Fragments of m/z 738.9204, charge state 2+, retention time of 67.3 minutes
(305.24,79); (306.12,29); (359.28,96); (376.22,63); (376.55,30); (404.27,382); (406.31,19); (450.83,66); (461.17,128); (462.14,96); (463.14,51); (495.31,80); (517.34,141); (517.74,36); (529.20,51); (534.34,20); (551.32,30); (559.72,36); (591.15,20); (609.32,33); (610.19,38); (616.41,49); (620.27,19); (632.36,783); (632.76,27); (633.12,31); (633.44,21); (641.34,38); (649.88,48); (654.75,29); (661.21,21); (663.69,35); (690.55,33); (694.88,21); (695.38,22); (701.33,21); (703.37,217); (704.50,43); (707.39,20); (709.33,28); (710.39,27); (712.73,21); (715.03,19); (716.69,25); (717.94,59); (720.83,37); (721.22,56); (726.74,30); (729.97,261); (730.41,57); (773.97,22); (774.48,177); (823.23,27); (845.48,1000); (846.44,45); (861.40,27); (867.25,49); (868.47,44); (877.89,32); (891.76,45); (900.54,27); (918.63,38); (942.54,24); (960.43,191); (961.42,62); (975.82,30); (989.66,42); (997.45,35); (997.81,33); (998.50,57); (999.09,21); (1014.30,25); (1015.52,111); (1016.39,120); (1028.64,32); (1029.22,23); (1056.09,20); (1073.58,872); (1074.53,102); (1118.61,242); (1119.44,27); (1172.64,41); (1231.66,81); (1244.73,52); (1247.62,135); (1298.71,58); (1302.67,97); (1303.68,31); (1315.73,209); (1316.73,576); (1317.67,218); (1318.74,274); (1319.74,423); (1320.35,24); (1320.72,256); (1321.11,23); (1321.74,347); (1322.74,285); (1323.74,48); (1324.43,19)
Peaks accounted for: y3 (359.28); a1 (376.22); b1 (404.27); b2 (517.34); y6 (616.41); b3 (632.36); y7 or b4 (703.37); p-H2O²⁺ (729.97); b5 or y8 (774.48); y9 (845.48); y9 isotope (846.44); b6 (861.40); b7-H2O (900.54); b7 (918.63); y10-H2O (942.54); y10 (960.43); y10 isotope (961.42); b8 (989.66); y11 (1073.58); y11 isotope (1074.53); b9 (1118.61); b9 isotope (1119.44); b10 (1231.66); b11 (1302.67); b11 isotope (1303.68)
Ranked matches:
* [TMTpro]-VLDAASGAELAR, probability 0.99
Monoisotopic mass: 1475.8268 Da
Error: -0.4 ppm
Explained intensity: 49%
Cleavages seen: 9 of 11
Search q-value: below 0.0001
Organism: Streptomyces formicae
Neutral mass: 1475.826 Da
Residues whose order the peaks leave open: A4-S6

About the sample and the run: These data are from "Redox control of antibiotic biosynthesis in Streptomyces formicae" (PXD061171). The specimen is from Streptomyces formicae. Recorded for this sample: material: whole-cell biomass; medium: SFM agar; time: 5 days growth. The protease here was trypsin. MS2 spectra: CID, acquired on Orbitrap Eclipse. Fragments were measured at unit resolution, so match them within 0.5 m/z.